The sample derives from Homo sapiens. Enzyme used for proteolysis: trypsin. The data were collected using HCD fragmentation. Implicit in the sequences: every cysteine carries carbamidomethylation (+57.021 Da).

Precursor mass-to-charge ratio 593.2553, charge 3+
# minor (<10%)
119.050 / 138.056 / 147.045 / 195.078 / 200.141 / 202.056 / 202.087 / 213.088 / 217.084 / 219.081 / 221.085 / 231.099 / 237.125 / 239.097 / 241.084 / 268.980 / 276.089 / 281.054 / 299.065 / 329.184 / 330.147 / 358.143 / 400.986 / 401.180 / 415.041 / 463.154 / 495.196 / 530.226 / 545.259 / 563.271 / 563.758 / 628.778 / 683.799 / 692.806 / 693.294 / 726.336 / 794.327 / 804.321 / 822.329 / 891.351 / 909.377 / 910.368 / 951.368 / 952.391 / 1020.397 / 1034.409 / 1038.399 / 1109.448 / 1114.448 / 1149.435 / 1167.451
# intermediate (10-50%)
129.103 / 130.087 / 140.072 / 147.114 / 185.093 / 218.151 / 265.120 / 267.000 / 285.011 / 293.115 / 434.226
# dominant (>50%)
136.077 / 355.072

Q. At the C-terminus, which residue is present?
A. It is lysine (K).

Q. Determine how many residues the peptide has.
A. A total of 14 residues.

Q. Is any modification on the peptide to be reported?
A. Yes. Modification(s): deamidation on Q12.

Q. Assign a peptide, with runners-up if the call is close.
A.
  ETYEEDREYESQ(+0.98)AK [99%]

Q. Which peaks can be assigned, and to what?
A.
y1-H2O: 129.103
y1-NH3: 130.087
Y immonium: 136.077
y1: 147.114
y2-H2O: 200.141
b2-H2O: 213.088
y2: 218.151
b2: 231.099
y3-H2O: 329.184
internal-EDR: 401.180
y4: 434.226
internal-EEDR: 530.226
y5-H2O: 545.259
y5: 563.271
y9^2+: 563.758
y11-H2O^2+: 683.799
y11^2+: 692.806
y6: 726.336
b8-H2O: 1034.409

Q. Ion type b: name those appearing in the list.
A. b2.